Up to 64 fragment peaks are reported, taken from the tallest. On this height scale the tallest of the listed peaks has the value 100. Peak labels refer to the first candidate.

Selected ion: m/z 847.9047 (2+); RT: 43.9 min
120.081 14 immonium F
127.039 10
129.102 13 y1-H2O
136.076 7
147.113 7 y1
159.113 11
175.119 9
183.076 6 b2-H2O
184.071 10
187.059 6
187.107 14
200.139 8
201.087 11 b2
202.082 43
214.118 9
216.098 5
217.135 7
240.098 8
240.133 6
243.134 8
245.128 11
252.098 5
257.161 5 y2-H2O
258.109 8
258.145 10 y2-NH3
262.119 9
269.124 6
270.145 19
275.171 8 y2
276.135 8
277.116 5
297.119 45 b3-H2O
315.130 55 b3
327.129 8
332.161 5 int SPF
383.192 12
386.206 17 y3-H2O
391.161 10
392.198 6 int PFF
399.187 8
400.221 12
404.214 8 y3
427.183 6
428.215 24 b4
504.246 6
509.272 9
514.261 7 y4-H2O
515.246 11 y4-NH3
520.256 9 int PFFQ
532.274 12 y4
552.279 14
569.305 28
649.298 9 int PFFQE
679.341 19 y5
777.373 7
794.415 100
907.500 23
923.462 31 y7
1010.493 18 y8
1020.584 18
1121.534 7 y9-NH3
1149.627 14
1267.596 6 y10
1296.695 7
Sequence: [+42.0106]-ASNIEQSPFFQEQK
Estimated confidence: 99%
Modifications: acetylation on the N-terminus; Elemental formula: C75H111N19O26; Calculated monoisotopic mass: 1693.7948 Da; Matched intensity: 42%; Observed mass: 1693.795 Da; Residues the ladder does not order: A1-S2, E5-Q6, P8-F9
Probable co-eluting peptide: SVVNFELLPQPPAER (2+, m/z 848.46): y1 = 175.119; b2 = 187.107; b4 = 400.221; y5 = 569.305; y7 = 794.415; y8 = 907.500; y9 = 1020.584; y10 = 1149.627; y11 = 1296.695

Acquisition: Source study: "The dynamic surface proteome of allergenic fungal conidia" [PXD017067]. Sample conditions: organism: Alternaria alternata; material: resting conidia. Proteins were cut into peptides with trypsin. Spectrometer: Q Exactive.